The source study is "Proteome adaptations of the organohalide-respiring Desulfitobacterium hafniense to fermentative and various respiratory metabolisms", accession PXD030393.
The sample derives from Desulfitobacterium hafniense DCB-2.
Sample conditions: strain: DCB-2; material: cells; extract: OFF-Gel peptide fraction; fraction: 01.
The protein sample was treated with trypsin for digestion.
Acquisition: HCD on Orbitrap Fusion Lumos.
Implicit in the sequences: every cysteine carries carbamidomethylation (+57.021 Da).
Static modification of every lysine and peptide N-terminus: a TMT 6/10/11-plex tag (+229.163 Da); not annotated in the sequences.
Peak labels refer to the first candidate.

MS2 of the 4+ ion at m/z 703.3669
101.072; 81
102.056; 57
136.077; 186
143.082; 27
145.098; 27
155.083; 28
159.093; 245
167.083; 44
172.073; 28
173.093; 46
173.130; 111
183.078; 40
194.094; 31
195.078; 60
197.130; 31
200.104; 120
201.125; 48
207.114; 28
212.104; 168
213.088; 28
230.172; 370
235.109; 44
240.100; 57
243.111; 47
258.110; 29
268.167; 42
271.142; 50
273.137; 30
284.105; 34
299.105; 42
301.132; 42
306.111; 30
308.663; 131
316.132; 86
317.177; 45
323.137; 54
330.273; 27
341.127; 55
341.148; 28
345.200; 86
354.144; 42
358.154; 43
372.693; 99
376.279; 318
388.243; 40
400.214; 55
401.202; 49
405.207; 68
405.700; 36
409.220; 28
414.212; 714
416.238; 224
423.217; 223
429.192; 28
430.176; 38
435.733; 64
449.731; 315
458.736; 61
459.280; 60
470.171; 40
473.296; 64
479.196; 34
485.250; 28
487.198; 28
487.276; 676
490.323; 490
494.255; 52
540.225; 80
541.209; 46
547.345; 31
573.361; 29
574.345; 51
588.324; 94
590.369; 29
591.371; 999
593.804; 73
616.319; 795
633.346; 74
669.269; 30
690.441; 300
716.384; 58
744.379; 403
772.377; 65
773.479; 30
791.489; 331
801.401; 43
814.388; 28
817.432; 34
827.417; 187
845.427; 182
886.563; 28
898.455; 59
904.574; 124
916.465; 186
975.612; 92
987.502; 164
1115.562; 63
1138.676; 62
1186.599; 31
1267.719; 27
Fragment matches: 376.28 (y1+), 490.32 (y2+), 591.37 (y3+), 690.44 (y4+), 791.49 (y5+), 904.57 (y6+), 975.61 (y7+), 1138.68 (y8+), 1267.72 (y9+), 345.20 (b1+), 416.24 (b2+), 487.28 (b3+), 616.32 (b4+), 744.38 (b5+), 845.43 (b6+), 916.47 (b7+), 987.50 (b8+), 1115.56 (b9+), 1186.60 (b10+), 473.30 (y2-NH3+), 573.36 (y3-H2O+), 574.35 (y3-NH3+), 773.48 (y5-H2O+), 886.56 (y6-H2O+), 827.42 (b6-H2O+), 898.46 (b7-H2O+), 388.24 (a2+), 459.28 (a3+), 588.32 (a4+), 716.38 (a5+), 817.43 (a6+), 143.08 (AA internal), 145.10 (TA-CO internal), 155.08 (TA-H2O internal), 172.07 (GN internal), 173.09 (TA internal), 173.13 (TV-CO internal), 200.10 (AQ internal), 201.13 (TV internal), 207.11 (YA-CO internal), 235.11 (YA internal), 240.10 (EQ-H2O internal), 243.11 (AGN internal), 258.11 (EQ internal), 271.14 (AAQ internal), 273.14 (NW-CO internal), 301.13 (NW internal), 316.13 (WE internal), 358.15 (GNW internal), 429.19 (AGNW internal), 430.18 (NWE internal), 479.20 (WEY internal), 487.20 (GNWE internal), 101.07 (imm Q), 102.06 (imm E), 136.08 (imm Y), 159.09 (imm W), 230.17 (tag ion)
Best match: DAAEQTAAQAGNWEYALTVTNK - confident, 99%
Modifications: only the fixed ones
Share of listed intensity explained: 72%
Stretches of unproven order: G11-W13